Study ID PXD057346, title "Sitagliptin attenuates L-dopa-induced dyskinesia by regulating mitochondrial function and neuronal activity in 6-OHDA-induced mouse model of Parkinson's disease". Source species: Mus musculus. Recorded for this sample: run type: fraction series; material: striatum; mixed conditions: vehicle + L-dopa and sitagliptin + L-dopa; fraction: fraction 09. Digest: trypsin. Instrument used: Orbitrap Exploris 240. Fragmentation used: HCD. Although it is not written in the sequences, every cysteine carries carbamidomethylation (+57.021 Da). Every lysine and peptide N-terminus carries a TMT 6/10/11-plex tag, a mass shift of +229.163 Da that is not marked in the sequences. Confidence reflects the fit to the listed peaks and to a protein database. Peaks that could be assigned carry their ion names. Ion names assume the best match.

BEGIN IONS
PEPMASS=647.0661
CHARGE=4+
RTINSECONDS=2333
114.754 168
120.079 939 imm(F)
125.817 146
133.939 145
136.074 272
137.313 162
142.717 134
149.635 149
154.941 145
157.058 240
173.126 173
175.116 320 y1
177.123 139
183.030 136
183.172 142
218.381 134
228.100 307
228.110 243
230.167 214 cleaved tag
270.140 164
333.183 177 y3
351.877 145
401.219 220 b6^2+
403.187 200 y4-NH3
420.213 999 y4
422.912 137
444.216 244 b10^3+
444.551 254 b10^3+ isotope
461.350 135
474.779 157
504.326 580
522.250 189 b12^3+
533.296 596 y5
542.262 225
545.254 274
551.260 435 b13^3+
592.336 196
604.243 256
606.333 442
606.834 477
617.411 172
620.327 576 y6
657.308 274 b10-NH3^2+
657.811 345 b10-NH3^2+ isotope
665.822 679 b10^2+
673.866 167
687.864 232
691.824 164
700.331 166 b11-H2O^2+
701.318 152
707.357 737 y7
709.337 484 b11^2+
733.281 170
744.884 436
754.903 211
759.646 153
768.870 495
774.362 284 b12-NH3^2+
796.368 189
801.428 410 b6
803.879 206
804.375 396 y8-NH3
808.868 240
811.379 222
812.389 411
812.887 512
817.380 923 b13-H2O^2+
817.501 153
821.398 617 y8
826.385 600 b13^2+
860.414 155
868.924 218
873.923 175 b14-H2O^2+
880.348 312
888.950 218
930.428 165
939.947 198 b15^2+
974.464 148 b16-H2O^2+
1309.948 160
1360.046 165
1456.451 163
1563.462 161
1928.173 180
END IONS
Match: RGVSGDREEN(deam)SFSLNSSISSAR (fairly confident, 90%) or RGVSGDR(cit)EENSFSLNSSISSAR (doubtful, 5%)
Localization is not certain.
PTMs: deamidation on N10; Monoisotopic mass: 2584.2680 Da; Share of listed intensity explained: 49%; Cleavages seen: 12 of 21; Source protein: Microtubule-associated protein 2 (Map2, P20357); Location: 1557-1578; Species: Mus musculus